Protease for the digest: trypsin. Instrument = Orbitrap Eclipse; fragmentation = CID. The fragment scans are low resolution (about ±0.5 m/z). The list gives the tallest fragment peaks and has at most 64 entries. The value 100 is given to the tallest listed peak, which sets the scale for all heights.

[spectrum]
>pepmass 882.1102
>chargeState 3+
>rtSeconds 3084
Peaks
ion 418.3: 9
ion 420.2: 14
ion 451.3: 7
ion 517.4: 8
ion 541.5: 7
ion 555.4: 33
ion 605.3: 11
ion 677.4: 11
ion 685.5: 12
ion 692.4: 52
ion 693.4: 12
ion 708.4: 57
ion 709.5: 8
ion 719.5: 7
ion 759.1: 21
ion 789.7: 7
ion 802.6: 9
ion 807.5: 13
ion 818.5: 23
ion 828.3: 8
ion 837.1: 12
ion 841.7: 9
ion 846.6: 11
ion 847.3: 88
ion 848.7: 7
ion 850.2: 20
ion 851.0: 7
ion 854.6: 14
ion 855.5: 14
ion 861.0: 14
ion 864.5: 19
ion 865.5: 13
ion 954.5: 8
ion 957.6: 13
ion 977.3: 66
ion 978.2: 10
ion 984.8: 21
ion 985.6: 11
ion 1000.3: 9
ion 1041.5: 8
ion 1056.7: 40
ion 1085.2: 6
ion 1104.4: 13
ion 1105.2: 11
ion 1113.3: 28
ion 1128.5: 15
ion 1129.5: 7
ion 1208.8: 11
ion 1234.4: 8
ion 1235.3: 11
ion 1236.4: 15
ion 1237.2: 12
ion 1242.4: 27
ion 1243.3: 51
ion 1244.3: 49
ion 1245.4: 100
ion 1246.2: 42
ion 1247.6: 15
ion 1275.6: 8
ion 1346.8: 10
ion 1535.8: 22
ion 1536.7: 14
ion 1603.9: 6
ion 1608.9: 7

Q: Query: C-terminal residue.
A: Arginine, R.

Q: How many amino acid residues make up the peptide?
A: It has 18 residues.

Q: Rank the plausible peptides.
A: (tmtpro)-DQEK(tmtpro)PYFSSFDSGASTNR
How sure: 99%
Not ruled out: nothing close

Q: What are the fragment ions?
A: 977.3 b11 2+; 692.4 y7; 555.4 b4 2+; 1113.3 y17 2+; 1535.8 y14; 759.1 b7 2+; 984.8 y15 2+; 1128.5 y11; 1536.7 y14 M+1; 420.2 b1; 807.5 y8; 693.4 y7 M+1; 837.1 b9-H2O 2+; 685.5 b6 2+; 677.4 b3; 605.3 y6; 802.6 b8 2+; 954.5 y9; 1275.6 y12; 1041.5 y10; 1129.5 y11 M+1; 1603.9 b8

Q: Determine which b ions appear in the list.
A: b1, b3, b4, b6, b7, b8 and b11.

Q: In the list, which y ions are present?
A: y6, y7, y8, y9, y10, y11, y12, y14, y15 and y17.